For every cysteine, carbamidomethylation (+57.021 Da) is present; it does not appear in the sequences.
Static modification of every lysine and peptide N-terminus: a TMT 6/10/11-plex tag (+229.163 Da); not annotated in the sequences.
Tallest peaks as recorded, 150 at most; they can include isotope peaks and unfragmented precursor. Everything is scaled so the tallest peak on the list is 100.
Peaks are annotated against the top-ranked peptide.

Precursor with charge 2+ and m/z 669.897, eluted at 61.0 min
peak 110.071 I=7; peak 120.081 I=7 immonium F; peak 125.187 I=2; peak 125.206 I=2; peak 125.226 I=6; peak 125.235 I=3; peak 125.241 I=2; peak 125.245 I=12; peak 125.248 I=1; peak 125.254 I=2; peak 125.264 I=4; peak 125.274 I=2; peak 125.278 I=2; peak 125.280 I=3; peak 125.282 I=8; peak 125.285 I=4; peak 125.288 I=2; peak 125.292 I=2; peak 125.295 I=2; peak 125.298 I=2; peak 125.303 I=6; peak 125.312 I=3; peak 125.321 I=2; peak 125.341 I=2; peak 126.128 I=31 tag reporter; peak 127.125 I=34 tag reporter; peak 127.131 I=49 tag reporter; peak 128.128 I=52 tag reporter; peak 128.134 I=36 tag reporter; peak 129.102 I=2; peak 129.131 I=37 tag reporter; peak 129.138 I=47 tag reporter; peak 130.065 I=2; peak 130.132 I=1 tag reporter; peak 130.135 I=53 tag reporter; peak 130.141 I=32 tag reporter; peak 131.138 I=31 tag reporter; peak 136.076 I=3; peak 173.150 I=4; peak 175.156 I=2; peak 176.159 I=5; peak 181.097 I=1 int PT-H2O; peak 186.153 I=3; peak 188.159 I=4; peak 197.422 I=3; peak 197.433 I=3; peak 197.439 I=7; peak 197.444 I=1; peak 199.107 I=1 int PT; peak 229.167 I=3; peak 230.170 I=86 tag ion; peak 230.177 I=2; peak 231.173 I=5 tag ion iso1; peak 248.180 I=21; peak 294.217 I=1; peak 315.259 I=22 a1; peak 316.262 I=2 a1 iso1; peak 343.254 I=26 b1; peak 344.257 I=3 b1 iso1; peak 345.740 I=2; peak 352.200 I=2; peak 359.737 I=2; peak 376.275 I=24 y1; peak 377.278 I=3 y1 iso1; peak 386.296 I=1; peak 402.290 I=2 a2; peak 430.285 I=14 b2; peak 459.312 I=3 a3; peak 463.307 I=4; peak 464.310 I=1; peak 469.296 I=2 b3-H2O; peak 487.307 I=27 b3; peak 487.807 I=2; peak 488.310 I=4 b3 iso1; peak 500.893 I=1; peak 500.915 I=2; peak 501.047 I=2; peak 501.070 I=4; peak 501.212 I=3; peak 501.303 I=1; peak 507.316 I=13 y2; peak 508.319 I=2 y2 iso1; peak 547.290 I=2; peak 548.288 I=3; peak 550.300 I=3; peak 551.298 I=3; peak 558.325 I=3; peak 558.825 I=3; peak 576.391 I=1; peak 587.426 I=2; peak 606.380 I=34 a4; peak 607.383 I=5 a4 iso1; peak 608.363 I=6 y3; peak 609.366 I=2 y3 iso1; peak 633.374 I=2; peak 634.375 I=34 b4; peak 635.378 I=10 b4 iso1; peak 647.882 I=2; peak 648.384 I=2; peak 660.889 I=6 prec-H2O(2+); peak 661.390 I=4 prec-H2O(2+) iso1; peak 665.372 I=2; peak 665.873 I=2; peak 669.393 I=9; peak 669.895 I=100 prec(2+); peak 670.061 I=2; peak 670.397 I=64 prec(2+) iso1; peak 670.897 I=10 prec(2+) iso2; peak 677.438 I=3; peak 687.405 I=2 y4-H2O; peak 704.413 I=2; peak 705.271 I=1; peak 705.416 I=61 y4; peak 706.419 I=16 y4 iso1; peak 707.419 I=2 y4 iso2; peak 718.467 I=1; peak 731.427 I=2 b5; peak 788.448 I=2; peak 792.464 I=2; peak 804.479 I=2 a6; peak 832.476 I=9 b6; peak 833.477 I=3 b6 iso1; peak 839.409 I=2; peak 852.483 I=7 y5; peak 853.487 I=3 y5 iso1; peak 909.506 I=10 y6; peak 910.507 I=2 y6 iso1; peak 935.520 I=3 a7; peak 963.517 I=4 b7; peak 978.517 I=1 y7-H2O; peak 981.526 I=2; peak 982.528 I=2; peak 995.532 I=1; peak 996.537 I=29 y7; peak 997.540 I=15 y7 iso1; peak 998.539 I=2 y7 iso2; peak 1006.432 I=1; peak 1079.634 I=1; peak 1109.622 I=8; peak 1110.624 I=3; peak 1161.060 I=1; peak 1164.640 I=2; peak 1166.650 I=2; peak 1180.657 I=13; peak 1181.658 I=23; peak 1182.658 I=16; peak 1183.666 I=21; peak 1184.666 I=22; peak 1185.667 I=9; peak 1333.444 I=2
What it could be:
#1 ISGFPTMK (confidence 99%)
Molecular formula: C56[13C]8H105N11[15N]2O15S
Matched intensity: 75%
Bond coverage: 7 of 7
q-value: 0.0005
From protein: Protein disulfide isomerase family A, member 5 (PDIA5, A0A8C5FN34)
Species: Gadus morhua

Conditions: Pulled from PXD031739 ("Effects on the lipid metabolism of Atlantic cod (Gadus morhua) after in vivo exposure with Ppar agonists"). The biological source of the sample is Gadus morhua. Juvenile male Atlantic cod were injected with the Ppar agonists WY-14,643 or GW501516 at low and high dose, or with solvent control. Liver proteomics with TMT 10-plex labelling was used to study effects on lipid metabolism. Sample conditions: material: liver. enzyme=trypsin. Precursors were fragmented using HCD; instrument: Q Exactive.